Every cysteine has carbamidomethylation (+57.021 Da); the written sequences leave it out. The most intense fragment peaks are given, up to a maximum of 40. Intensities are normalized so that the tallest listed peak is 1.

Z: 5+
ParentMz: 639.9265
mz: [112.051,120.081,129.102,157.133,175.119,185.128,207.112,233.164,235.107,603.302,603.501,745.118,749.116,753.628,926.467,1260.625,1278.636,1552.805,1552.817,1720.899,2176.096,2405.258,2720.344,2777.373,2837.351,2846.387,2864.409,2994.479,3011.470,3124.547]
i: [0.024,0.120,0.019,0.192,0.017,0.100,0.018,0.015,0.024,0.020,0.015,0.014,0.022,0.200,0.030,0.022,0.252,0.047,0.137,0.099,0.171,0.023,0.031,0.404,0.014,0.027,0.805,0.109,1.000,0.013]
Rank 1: ALFSGGEETKPTEQPAPKAEAKPERQQDR, probability 90%
PTMs: none
Molecular formula: C136H219N41O48
Precursor error: +0.2 ppm
Bond coverage: 10 of 28
Species: Escherichia coli
Measured neutral mass: 3194.596 Da
Fragment ions:
175.119,y1
1552.817,y13
1720.899,y15
2176.096,y19
2405.258,y21
2720.344,y24
2777.373,y25
926.467,y25(3+)
2864.409,y26
3011.470,y27
3124.547,y28
185.128,b2
2846.387,y26-18
2994.479,y27-17
157.133,a2
207.112,FS-28 internal
235.107,FS internal
120.081,imm F

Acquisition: Derived from Escherichia coli. Recorded for this sample: strain: chi1488 (minicell-producing); material: minicells (cell poles); extract: anti-GFP pull-down of MS2-GFP-bound RNA, on-bead tryptic digest. The peptides result from digestion with trypsin. Tandem mass spectra were obtained on Q Exactive Plus. The software merged each recognised isotope cluster into one peak at charge 1.